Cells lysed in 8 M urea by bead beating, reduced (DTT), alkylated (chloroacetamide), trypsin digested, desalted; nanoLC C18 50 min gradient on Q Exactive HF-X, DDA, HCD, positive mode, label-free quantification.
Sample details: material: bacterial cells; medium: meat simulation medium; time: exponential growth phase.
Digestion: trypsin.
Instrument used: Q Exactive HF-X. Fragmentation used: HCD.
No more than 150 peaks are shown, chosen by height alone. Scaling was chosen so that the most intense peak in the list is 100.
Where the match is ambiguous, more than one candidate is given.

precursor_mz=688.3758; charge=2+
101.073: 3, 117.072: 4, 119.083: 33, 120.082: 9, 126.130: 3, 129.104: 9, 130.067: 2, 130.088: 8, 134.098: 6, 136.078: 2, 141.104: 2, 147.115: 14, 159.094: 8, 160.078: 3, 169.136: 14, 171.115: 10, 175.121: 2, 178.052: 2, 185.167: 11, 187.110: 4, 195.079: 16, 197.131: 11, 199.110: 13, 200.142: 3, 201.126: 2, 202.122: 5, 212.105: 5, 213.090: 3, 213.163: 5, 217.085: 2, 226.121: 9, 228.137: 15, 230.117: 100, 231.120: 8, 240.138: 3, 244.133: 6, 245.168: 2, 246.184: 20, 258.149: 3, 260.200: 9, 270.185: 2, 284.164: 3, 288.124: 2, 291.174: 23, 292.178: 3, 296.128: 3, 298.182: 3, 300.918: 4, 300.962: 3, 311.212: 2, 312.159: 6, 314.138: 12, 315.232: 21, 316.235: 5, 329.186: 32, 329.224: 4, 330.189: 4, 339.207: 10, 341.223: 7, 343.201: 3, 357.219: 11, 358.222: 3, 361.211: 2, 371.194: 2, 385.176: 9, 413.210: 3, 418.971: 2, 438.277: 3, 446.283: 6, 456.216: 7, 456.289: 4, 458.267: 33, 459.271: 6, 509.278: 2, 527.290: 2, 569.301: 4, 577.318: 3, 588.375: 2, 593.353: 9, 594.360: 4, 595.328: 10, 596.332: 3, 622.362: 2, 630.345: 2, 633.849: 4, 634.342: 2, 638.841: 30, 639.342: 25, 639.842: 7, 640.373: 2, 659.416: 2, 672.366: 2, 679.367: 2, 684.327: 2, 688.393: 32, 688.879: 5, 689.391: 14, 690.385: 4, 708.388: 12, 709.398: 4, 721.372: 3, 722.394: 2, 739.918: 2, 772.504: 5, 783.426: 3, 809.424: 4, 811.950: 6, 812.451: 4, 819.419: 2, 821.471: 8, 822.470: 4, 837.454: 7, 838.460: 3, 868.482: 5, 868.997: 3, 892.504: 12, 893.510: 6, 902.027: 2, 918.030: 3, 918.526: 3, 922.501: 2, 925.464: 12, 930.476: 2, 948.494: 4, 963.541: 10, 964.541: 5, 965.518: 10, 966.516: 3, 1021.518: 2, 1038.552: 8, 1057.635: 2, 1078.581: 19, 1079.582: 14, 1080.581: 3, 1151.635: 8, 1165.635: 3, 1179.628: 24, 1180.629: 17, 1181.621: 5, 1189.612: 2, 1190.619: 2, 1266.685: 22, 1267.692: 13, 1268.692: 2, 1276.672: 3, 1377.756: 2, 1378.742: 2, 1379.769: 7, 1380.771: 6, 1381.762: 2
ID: VPTDAAIDFWLK (prob. 0.99)
Molecular formula: C66H98N14O18
Calculated monoisotopic mass: 1374.7184 Da
Precursor mass error: +13.6 ppm
Share of listed intensity explained: 31%
Bonds covered: 11 of 11
Taxon: Carnobacterium maltaromaticum
Assigned peaks: immonium F at 120.082, y1-H2O+ at 129.104, y1-NH3+ at 130.088, y1+ at 147.115, immonium W at 159.094, a2+ at 169.136, b2+ at 197.131, y2+ at 260.200, a3+ at 270.185, int TDA at 288.124, int PTD-H2O at 296.128, b3+ at 298.182, int PTD at 314.138, int PTDA at 385.176, b4+ at 413.210, y3+ at 446.283, int PTDAA at 456.216, int PTDAAI at 569.301, y4+ at 593.353, y4+ M+1 at 594.360, y11++ at 638.841, y11++ M+1 at 639.342, y11++ M+2 at 639.842, parent-H2O++ at 679.367, y5+ at 708.388, y5+ M+1 at 709.398, y6+ at 821.471, y6+ M+1 at 822.470, y7+ at 892.504, y7+ M+1 at 893.510, b9+ at 930.476, y8+ at 963.541, y8+ M+1 at 964.541, y9+ at 1078.581, y9+ M+1 at 1079.582, y9+ M+2 at 1080.581, y10+ at 1179.628, y10+ M+1 at 1180.629, y11+ at 1276.672
Probable co-eluting peptide: TQVIGSVISTLQELHPDVK (3+, m/z 688.73): b2+ at 230.117, y2+ at 246.184, b3+ at 329.186, y3+ at 361.211, y4+ at 458.267, y5+ at 595.328, y7+ at 837.454, y8+ at 965.518, y11+ at 1266.685, y12+ at 1379.769